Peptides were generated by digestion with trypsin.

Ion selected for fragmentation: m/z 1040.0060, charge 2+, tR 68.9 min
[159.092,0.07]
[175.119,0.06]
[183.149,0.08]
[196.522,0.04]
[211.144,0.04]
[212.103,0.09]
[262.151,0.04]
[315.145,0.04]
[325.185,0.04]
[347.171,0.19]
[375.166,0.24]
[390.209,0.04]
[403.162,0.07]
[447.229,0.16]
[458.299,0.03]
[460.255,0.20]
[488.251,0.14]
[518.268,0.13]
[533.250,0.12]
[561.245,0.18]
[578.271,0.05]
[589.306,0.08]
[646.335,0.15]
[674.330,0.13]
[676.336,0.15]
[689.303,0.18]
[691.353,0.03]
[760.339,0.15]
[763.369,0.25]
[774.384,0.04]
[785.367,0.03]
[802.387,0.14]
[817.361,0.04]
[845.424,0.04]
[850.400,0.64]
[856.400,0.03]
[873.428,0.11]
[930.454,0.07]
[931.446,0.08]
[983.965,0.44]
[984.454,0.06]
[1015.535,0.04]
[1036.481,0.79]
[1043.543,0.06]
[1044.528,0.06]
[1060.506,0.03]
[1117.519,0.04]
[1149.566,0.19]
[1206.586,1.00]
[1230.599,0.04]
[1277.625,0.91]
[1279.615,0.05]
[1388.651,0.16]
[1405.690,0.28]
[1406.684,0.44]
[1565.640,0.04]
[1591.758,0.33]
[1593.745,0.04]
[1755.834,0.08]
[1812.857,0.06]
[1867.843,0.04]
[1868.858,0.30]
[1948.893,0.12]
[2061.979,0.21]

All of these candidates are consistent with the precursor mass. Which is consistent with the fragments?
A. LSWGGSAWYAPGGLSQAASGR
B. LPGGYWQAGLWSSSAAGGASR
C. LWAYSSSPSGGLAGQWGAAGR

B fits best. Matched b and y ions stand at 4 for A, 23 for B and 7 for C.

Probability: 99%
Assignments: y1 at 175.119, y2 at 262.151, y4 at 390.209, y5 at 447.229, y6 at 518.268, y7 at 589.306, y8 at 676.336, y9 at 763.369, y10 at 850.400, y11 at 1036.481, y12 at 1149.566, y13 at 1206.586, y14 at 1277.625, y15 at 1405.690, y16 at 1591.758, y19 at 1868.858, b2 at 211.144, b4 at 325.185, b5 at 488.251, b6 at 674.330, b7 at 802.387, b8 at 873.428, b9 at 930.454, y15-NH3 at 1388.651, y20-NH3 at 1948.893, b7-NH3 at 785.367, b8-NH3 at 856.400, a2 at 183.149, a5 at 460.255, a6 at 646.335, internal PGG at 212.103, internal WQ at 315.145, internal PGGY at 375.166, internal PGGYW at 561.245, internal PGGYWQ at 689.303, Imm-W at 159.092, y15 M+1 at 1406.684